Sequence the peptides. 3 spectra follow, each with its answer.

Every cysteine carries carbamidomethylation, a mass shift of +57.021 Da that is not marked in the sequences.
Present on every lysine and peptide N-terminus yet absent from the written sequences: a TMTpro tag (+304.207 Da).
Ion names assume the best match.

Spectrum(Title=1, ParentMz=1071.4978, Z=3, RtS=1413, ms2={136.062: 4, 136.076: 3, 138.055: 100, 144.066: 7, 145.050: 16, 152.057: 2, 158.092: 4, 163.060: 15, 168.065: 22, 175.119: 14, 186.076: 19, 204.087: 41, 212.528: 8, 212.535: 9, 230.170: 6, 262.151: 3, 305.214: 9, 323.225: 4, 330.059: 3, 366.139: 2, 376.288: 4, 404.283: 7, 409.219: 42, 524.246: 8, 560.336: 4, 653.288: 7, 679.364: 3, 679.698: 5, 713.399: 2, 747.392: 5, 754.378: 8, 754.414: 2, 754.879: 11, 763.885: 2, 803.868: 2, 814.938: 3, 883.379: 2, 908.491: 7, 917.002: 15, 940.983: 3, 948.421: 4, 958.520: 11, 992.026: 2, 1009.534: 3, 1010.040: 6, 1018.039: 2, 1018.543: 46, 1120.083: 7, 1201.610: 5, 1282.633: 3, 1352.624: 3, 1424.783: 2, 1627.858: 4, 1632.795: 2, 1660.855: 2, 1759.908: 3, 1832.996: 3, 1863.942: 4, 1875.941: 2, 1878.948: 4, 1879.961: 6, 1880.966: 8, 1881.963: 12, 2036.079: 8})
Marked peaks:
| m/z | ion |
|---|---|
| 175.12 | y1 +R |
| 409.22 | y3 +YA |
| 524.25 | y4 +D |
| 653.29 | y5 +E |
| 883.38 | y7 +TE |
| 404.28 | b1 +V |
| 1424.78 | b7 |
| 158.09 | y1-NH3 |
| 376.29 | a1 |
| 138.06 | HexNAc fragment |
| 144.07 | HexNAc fragment |
| 168.07 | HexNAc-2H2O |
| 186.08 | HexNAc-H2O |
| 204.09 | HexNAc |
| 366.14 | HexHexNAc |
| 679.36 | Y1+++ |
| 917.00 | Y0++ |
| 1018.54 | Y1++ |
| 1120.08 | Y2++ |
| 1833.00 | Y0 |
| 2036.08 | Y1 |
| 136.08 | imm. Y |
| 305.21 | whole tag |
| 679.70 | Y1+++ isotope |
Candidate sequences:
1. VN(+1378.48)KTEEDYAR with an M+1 precursor (0.90)
Modified residues: an N-glycan of composition HexNAc2Hex6 on N2
Matched intensity: 65%
Cleavages seen: 6 of 9

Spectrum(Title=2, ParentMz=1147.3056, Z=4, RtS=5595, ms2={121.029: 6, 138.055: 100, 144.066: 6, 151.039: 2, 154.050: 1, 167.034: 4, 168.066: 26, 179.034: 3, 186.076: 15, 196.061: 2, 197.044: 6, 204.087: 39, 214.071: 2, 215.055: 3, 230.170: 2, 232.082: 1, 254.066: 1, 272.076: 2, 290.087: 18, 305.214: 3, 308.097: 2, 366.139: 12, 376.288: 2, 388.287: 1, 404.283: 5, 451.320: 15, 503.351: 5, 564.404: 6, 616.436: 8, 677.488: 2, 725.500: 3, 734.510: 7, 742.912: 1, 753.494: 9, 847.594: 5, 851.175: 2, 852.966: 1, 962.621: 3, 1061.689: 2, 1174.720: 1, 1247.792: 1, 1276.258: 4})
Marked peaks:
| m/z | ion |
|---|---|
| 451.32 | y1 +K |
| 564.40 | y2 +I |
| 677.49 | y3 +L |
| 734.51 | y4 +G |
| 847.59 | y5 +I |
| 962.62 | y6 +D |
| 1061.69 | y7 +V |
| 1247.79 | y9 +SV |
| 404.28 | b1 +V |
| 503.35 | b2 +V |
| 616.44 | b3 +L |
| 753.49 | b4 +H |
| 742.91 | b11-NH3++ |
| 376.29 | a1 |
| 725.50 | a4 |
| 138.06 | HexNAc fragment |
| 144.07 | HexNAc fragment |
| 168.07 | HexNAc-2H2O |
| 186.08 | HexNAc-H2O |
| 204.09 | HexNAc |
| 290.09 | NeuGc-H2O |
| 308.10 | NeuGc |
| 366.14 | HexHexNAc |
| 851.18 | Y1+++ |
| 1174.72 | Y0++ |
| 1276.26 | Y1++ |
| 305.21 | whole tag |
Candidate sequences:
1. VVLHPN(+2236.76)HSVVDIGLIK with an M+1 precursor (0.90)
Modified residues: an N-glycan of composition HexNAc4Hex5NeuGc2 on N6
Matched intensity: 89%
Cleavages seen: 12 of 15

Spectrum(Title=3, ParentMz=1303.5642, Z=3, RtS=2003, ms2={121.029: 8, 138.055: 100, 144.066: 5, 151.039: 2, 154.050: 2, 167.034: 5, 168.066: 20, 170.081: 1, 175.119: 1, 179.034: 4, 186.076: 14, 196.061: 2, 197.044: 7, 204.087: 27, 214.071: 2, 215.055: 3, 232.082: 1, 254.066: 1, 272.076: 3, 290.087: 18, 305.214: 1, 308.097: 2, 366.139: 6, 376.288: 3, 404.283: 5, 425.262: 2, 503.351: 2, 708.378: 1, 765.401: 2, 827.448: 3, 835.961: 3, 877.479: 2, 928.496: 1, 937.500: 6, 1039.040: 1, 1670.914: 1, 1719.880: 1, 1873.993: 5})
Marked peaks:
| m/z | ion |
|---|---|
| 175.12 | y1 +R |
| 425.26 | y3 +HL |
| 708.38 | y6 +PGE |
| 765.40 | y7 +G |
| 404.28 | b1 +V |
| 503.35 | b2 +V |
| 376.29 | a1 |
| 138.06 | HexNAc fragment |
| 144.07 | HexNAc fragment |
| 168.07 | HexNAc-2H2O |
| 186.08 | HexNAc-H2O |
| 204.09 | HexNAc |
| 290.09 | NeuGc-H2O |
| 308.10 | NeuGc |
| 366.14 | HexHexNAc |
| 835.96 | Y0++ |
| 937.50 | Y1++ |
| 1039.04 | Y2++ |
| 1670.91 | Y0 |
| 1873.99 | Y1 |
| 305.21 | whole tag |
Candidate sequences:
1. VVN(+2236.76)STTGPGEHLR with an M+1 precursor (0.90)
Modified residues: an N-glycan of composition HexNAc4Hex5NeuGc2 on N3
Matched intensity: 82%
Cleavages seen: 6 of 12

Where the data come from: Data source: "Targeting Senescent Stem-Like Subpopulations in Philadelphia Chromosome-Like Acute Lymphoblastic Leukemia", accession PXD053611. This one is from Mus musculus. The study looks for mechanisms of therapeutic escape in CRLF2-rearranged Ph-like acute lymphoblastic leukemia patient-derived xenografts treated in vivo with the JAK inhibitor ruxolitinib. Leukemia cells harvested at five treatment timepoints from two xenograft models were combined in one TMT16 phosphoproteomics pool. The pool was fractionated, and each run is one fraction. Cells were lysed, digested, desalted and labelled with TMT16, then pooled. The pool was separated by high-pH HPLC into 40 fractions concatenated to 20. Phosphopeptides were enriched with TiO2 and analysed on a Q Exactive HF. Sample conditions: run type: fraction series; material: leukemia cells from xenograft; health: CRLF2-rearranged Ph-like B-cell acute lymphoblastic leukemia; treatment: ruxolitinib in vivo; extract: TiO2 phosphopeptide enrichment; mixed channels: ruxolitinib 0, 3, 7, 28, 56 days in two xenograft models; fraction: 2. Enzymatic digestion was performed using trypsin. Acquired on Q Exactive HF with HCD.